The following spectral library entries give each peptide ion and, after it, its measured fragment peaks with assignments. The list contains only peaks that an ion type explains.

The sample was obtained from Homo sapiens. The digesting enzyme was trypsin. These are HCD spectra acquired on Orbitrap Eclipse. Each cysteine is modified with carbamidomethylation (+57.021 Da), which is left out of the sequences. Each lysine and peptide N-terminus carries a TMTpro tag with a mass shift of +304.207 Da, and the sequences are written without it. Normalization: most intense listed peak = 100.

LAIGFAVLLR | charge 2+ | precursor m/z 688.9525
-----
877.547, 100 <b6+>
175.119, 80 <y1+>
659.440, 62 <b4+>
418.298, 54 <b1+>
959.599, 47 <y9+>
120.081, 46 <imm(F)>
806.509, 43 <b5+>
489.336, 40 <b2+>
305.214, 39 <tag ion>
389.218, 31 <AIGF internal>
390.302, 30 <a1+>
-----
Match probability: 0.99